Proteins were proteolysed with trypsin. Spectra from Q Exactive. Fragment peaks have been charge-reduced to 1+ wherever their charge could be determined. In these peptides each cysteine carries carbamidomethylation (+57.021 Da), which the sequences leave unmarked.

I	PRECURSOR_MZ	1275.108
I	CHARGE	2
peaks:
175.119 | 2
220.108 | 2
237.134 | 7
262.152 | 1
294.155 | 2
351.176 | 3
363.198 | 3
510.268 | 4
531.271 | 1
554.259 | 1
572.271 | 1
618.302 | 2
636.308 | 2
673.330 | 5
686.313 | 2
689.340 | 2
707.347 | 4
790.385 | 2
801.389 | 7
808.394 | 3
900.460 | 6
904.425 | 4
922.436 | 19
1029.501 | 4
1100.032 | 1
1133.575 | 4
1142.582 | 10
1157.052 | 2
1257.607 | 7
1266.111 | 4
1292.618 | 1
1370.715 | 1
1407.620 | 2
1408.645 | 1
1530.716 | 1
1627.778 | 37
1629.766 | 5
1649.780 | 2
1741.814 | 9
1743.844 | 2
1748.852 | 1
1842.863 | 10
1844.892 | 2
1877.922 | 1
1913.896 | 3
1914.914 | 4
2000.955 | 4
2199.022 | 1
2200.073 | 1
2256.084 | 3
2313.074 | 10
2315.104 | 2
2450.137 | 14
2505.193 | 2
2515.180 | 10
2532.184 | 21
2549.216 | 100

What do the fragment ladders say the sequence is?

Precursor m/z = 1275.108, charge = 2+, neutral mass = 2548.201 Da.

Reading from the C-terminal end, the y series starts at water plus a proton (19.018):
y1 175.119: +156.101 = R
y2 262.152: +87.033 = S
y3 363.198: +101.046 = T
y4 510.268: +147.070 = F
y5 673.330: +163.062 = Y
y6 801.389: +128.059 = Q
y7 900.460: +99.071 = V
y8 1029.501: +129.041 = E
y9 1142.582: +113.081 = L/I
y10 1257.607: +115.025 = D
y12 1530.716: +273.109 = a mass that would fit C(+57.02) + L/I, or S + W
y13 1627.778: +97.062 = P
y14 1741.814: +114.036 = N
y15 1842.863: +101.049 = T
y16 1913.896: +71.033 = A
y? 2199.022: +285.126 = a mass that would fit E + R
y? 2313.074: +114.052 = maybe N, or G + G
y? 2450.137: +137.063 = H
From the last y ion to the whole peptide (MH+): 99.07 = V

b ions, from the N-terminus, starting at a proton (1.007):
b2 237.134: +236.127 = a mass that would fit H + V
b3 294.155: +57.021 = G
b4 351.176: +57.021 = G
b? 636.308: +285.132 = a mass that would fit E + R, or V + W
b? 707.347: +71.039 = A
b? 808.394: +101.047 = T
b? 922.436: +114.042 = N
b? 1292.618: +370.182 = a gap of unknown composition
b? 1649.780: +357.162 = a gap of unknown composition
b? 1748.852: +99.072 = V

These steps get as far as VHGG[gap 285.132]ATNP[gap 273.109]DLEVQYFTSR, leaving the gaps open. Each L may be isoleucine.

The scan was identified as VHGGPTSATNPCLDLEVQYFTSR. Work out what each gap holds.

PTS weighs 285.132, for the gap of 285.132.
C[Carbamidomethyl]L weighs 273.115, for the gap of 273.109.
Calculated mass 2548.202 Da; observed 2548.201 Da.

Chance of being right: 0.99
Labelled peaks: y1 = 175.119 | b2 = 237.134 | y2 = 262.152 | b3 = 294.155 | b4 = 351.176 | y3 = 363.198 | y4 = 510.268 | b6-H2O = 531.271 | int PTSATN = 572.271 | b7-H2O = 618.302 | b7 = 636.308 | y5 = 673.330 | b8-H2O = 689.340 | b8 = 707.347 | b9-H2O = 790.385 | y6 = 801.389 | b9 = 808.394 | y7 = 900.460 | b10-H2O = 904.425 | b10 = 922.436 | y8 = 1029.501 | y19++ = 1100.032 | y9 = 1142.582 | y21++ = 1157.052 | y10 = 1257.607 | precursor-H2O++ = 1266.111 | b13 = 1292.618 | y11 = 1370.715 | b14 = 1407.620 | y12 = 1530.716 | y13 = 1627.778 | b16 = 1649.780 | y14 = 1741.814 | b17 = 1748.852 | y15 = 1842.863 | y16 = 1913.896 | y16 M+1 = 1914.914 | y17 = 2000.955 | y19 = 2199.022 | y20 = 2256.084 | y21 = 2313.074 | y22 = 2450.137 | precursor = 2549.216